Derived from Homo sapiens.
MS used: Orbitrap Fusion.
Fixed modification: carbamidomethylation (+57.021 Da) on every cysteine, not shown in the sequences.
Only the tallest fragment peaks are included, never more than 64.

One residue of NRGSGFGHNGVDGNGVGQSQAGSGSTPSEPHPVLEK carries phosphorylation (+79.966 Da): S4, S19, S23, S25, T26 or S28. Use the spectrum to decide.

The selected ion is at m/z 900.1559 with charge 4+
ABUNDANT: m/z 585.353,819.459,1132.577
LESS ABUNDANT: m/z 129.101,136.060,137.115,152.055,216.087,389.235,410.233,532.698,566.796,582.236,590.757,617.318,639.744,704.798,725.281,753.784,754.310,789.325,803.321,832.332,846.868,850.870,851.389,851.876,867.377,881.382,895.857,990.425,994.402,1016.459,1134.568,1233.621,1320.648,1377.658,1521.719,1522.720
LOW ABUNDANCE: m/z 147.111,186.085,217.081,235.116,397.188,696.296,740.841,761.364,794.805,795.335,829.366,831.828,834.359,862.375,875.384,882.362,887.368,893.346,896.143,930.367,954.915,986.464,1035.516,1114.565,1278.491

Localized to S4: NRGS[Phospho]GFGHNGVDGNGVGQSQAGSGSTPSEPHPVLEK. The site that agrees with b15++ at 753.784, b16++ at 803.321 and b18++ at 895.857 is S4 and not S19. With the modification on S4 there is a fit to b15++ at 753.784, b16++ at 803.321 and b18++ at 895.857; with it on S23 there is not. The site that agrees with b15++ at 753.784, b16++ at 803.321 and b18++ at 895.857 is S4 and not S25.

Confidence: high, 99%
Fragment annotation: 147.111 is y1, 389.235 is y3, 585.353 is y5, 819.459 is y7, 410.233 is y7++, 1035.516 is y9, 1132.577 is y10, 566.796 is y10++, 1233.621 is y11, 617.318 is y11++, 1320.648 is y12, 1377.658 is y13, 1521.719 is y15, 761.364 is y15++, 893.346 is b8, 532.698 is b10++, 582.236 is b11++, 1278.491 is b12, 639.744 is b12++, 725.281 is b14++, 753.784 is b15++, 803.321 is b16++, 831.828 is b17++, 895.857 is b18++, 129.101 is y1-H2O, 1114.565 is y10-H2O, 397.188 is b4-H3PO4, 795.335 is b8-H3PO4, 590.757 is b12-H3PO4++, 704.798 is b15-H3PO4++, 794.805 is b16-NH3++, 846.868 is b18-H3PO4++, 930.367 is b19-H2O++, 994.402 is b20-H2O++, 186.085 is int. GQ, 217.081 is int. SE, 235.116 is int. PH, 832.332 is b17++ isotope, 1522.720 is y15 isotope